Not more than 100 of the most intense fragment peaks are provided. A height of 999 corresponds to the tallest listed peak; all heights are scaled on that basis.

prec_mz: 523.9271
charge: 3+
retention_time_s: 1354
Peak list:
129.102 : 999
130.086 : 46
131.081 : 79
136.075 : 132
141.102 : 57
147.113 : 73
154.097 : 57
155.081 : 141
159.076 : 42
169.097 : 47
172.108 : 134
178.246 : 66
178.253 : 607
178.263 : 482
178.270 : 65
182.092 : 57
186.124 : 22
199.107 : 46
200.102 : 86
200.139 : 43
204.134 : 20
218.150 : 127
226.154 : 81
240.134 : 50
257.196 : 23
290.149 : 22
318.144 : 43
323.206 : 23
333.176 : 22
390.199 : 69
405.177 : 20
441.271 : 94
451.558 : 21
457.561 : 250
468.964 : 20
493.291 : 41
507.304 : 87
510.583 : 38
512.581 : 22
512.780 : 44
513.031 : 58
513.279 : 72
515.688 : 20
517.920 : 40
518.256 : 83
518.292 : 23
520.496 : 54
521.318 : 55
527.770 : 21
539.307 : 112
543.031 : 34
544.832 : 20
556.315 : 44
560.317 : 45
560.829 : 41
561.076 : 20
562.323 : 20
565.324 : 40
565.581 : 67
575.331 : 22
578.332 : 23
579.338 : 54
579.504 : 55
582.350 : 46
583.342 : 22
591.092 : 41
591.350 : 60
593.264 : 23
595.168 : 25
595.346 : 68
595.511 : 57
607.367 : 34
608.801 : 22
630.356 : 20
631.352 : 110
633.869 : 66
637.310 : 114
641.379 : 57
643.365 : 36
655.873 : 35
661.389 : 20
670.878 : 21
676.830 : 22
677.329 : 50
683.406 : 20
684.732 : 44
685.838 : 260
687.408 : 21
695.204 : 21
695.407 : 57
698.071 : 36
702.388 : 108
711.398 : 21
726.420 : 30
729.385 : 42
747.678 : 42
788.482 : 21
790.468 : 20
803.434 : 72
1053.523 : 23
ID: QAPGYSYTAANKNKG
Chance of being right: 99%
Monoisotopic mass: 1568.7583 Da
Mass error: +0.7 ppm
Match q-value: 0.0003
Protein match: Cytochrome c (CYCS, P99999)
Residues: 43-57
Organism: Homo sapiens
Order not fixed by the main ion series: Q1-A2, S6-Y7, N11-N13, K14-G15
Interpreted peaks: 204.134 = y_2 | 560.317 = y_5 | 631.352 = y_6 | 702.388 = y_7 | 803.434 = y_8 | 1053.523 = y_10 | 608.801 = y_11++ | 637.310 = y_12++ | 685.838 = y_13++ | 457.561 = y_13+++ | 200.102 = b_2 | 186.124 = y_2-H2O | 676.830 = y_13-H2O++ | 677.329 = y_13-NH3++ | 182.092 = b_2-H2O | 172.108 = a_2 | 517.920 = prec-H2O+++ | 518.256 = prec-NH3+++ | 136.075 = immonium Y

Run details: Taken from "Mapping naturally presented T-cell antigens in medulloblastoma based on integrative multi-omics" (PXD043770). Taxonomy: Homo sapiens. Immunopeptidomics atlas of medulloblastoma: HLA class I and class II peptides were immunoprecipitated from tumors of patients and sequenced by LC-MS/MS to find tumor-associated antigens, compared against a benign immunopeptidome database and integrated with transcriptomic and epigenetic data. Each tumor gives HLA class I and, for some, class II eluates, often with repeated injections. Conditions of this sample: material: brain tumor tissue; clinical group: medulloblastoma; extract: HLA class II immunoprecipitation (Tü39 and L243). The peptides were measured without protease digestion. MS instrument: Orbitrap Fusion Lumos | fragmentation: HCD.